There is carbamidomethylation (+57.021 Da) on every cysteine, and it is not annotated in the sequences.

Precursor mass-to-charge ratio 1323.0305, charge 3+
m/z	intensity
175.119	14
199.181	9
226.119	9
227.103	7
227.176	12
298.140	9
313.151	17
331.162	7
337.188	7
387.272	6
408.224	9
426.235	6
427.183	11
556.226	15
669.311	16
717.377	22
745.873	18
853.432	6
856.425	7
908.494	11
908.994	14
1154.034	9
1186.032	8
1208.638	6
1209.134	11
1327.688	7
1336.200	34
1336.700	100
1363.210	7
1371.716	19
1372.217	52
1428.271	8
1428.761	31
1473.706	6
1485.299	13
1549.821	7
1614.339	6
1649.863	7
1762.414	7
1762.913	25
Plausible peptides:
1) ATASLPEAEELIAPGTPIQFDIVLPATEFLDQNRGSR: probable, 90%
Mods: none
Chemical formula: C176H280N46O58
Monoisotopic mass: 3966.0375 Da
Precursor mass error: +8.1 ppm
Protein match: DCC-interacting protein 13-beta (APPL2, Q8NEU8)
Observed mass: 3966.070 Da
Residues whose order the peaks leave open: A1-S4, P6-L11, P14-T16, P17-D21, I22-L24, P25-D31, Q32-S36
Marked peaks: y(1) (175.119), b(3)-H2O (226.119), int(PEA) (298.140), b(4)-H2O (313.151), b(4) (331.162), b(5)-H2O (426.235), int(PEAE) (427.183), int(PEAEE) (556.226), int(PEAEEL) (669.311), y(6) (717.377), y(13)++ (745.873), y(16)++ (908.494), y(16)++ 13C (908.994), y(21)++ (1208.638), y(21)++ 13C (1209.134), y(24)-NH3++ (1327.688), y(24)++ (1336.200), y(24)++ 13C (1336.700), y(25)-NH3++ (1363.210), y(25)++ (1371.716), y(25)++ 13C (1372.217), y(26)++ (1428.271), y(13)-NH3 (1473.706), y(32)++ (1762.414), y(32)++ 13C (1762.913)

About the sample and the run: Sample: Homo sapiens. Experimental condition: clinical group: histologically normal; time: fetal; material: heart; extract: basic reversed-phase peptide fractionation; method: basic reversed-phase fractionation, LTQ Orbitrap Elite; fraction: 20. The digesting enzyme was trypsin. The fragments were produced by HCD.